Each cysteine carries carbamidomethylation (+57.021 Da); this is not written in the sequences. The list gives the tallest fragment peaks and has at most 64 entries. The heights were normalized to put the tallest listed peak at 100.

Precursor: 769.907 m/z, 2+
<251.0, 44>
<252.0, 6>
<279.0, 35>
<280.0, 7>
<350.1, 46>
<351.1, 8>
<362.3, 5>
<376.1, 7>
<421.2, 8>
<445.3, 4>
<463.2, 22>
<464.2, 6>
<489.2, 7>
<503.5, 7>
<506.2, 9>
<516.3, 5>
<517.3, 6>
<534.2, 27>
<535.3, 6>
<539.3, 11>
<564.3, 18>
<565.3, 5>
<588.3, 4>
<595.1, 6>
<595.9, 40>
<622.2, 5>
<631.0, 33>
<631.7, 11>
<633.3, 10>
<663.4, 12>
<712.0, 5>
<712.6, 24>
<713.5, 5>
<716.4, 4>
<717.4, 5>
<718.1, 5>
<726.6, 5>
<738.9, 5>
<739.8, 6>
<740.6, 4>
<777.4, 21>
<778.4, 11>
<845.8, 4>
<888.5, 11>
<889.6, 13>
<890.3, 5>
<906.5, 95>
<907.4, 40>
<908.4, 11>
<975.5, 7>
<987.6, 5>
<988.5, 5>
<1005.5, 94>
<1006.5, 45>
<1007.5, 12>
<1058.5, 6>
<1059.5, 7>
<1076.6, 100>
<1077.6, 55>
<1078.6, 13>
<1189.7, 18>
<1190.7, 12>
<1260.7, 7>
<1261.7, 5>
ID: DYALAVENVTTSKK, probability 0.99
Modifications: none
Formula: C67H111N17O24
Calculated mass: 1537.7988 Da
Cleavages seen: 10 of 13
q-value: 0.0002
Residues the ladder does not order: S12-K14
Fragment ions:
y10 1076.6
y8 906.5
y9 1005.5
y10 13C 1077.6
b3 350.1
y9 13C 1006.5
a2 251.0
y8 13C 907.4
b2 279.0
y12++ 631.0
b5 534.2
y13++ 712.6
b4 or y4 463.2
y7 777.4
y11 1189.7
y5 564.3
y8-NH3 889.6
y11 13C 1190.7
y6 663.4
y7 13C 778.4
y8-H2O 888.5
b6 633.3
a5 506.2
b3 13C 351.1
b9 975.5
y9++ 503.5
y12 1260.7
b5 13C 535.3
y9-NH3 988.5
y12 13C 1261.7
y3 362.3
y9-H2O 987.6
y5 13C 565.3
b5-H2O 516.3

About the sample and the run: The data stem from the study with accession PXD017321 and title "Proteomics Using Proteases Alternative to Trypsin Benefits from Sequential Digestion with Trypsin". Derived from Schizosaccharomyces pombe OY26. The sample: strain: oy26; material: whole cell lysate; extract: in-gel digest with AspN. The peptides come from proteins digested with Asp-N. Note that the data were acquired on LTQ Orbitrap Elite with CID fragmentation. MS2 resolution: low (0.5 m/z tolerance).